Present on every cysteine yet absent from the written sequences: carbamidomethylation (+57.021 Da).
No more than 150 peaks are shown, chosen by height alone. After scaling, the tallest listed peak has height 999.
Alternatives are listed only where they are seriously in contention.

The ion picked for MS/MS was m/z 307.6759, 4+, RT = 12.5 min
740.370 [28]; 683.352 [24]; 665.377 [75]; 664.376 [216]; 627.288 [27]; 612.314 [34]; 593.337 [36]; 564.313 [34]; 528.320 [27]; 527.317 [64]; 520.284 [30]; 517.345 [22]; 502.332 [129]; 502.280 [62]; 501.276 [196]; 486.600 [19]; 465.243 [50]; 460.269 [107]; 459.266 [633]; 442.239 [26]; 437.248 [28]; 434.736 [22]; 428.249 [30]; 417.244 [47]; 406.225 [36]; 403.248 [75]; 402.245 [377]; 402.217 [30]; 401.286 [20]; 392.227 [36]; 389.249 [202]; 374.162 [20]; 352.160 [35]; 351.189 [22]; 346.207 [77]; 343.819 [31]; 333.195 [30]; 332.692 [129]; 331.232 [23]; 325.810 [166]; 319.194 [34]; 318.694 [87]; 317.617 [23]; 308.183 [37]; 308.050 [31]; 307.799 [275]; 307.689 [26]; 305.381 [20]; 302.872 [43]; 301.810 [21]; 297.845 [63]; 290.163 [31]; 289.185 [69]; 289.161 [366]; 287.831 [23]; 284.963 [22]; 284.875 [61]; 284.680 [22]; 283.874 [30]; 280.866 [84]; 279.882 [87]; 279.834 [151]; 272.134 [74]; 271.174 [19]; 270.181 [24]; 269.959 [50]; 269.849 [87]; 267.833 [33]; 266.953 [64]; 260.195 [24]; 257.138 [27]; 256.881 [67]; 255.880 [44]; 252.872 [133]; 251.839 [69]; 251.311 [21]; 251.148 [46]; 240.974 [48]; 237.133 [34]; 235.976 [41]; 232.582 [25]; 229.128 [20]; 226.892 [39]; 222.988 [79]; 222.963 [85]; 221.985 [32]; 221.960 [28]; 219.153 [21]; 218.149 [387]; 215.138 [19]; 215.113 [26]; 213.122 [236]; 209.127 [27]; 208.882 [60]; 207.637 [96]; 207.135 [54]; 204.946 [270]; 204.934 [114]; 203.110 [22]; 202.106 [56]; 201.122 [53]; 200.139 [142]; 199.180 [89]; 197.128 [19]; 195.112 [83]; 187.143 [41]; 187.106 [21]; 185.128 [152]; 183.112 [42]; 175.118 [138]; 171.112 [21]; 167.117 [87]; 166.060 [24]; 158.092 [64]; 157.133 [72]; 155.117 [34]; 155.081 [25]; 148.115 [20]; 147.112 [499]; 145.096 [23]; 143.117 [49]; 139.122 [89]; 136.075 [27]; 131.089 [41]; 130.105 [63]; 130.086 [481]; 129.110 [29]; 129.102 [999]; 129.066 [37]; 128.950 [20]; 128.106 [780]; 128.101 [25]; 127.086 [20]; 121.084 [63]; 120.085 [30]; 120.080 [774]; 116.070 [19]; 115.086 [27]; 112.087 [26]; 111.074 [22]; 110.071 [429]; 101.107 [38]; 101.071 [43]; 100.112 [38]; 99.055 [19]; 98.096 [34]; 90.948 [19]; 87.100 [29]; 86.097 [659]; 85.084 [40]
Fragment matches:
y1: 147.112
y2: 218.149
y3: 289.185
y3++: 145.096
y4: 346.207
y5: 417.244
y5++: 209.127
y6: 564.313
y7++: 351.189
b2: 200.139
b4: 428.249
b5: 527.317
b6: 664.376
b6++: 332.692
b7++: 406.225
y1-H2O: 129.102
y1-NH3: 130.086
y2-NH3: 201.122
y3-H2O: 271.174
b2-NH3: 183.112
DVH internal: 352.160
LDVH internal: 465.243
L/I immonium: 86.097
K immonium: 101.107
H immonium: 110.071
F immonium: 120.080
L/I immonium iso1: 87.100
H immonium iso1: 111.074
F immonium iso1: 121.084
y1-H2O iso1: 130.105
y1-NH3 iso1: 131.089
y1 iso1: 148.115
y2 iso1: 219.153
b6++ iso1: 333.195
b5 iso1: 528.320
b6 iso1: 665.377
Peptide candidates: {"AKLDVHFAGAAK": "near certain, 99%"}
Mods: none | Elemental formula: C56H90N16O15 | Mass error: -2.2 ppm | Bonds covered: 9 of 11 | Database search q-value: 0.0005 | Source protein: Filamin-C (Flnc, Q8VHX6) | Species: Mus musculus | Measured neutral mass: 1226.674 Da | Order taken from the database: A1-K2, L3-D4

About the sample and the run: Organism of origin: Mus musculus. Experimental condition: treatment: anti-DBT antibody pull-down. enzyme=trypsin. Spectra were acquired by HCD fragmentation; the instrument was Q Exactive.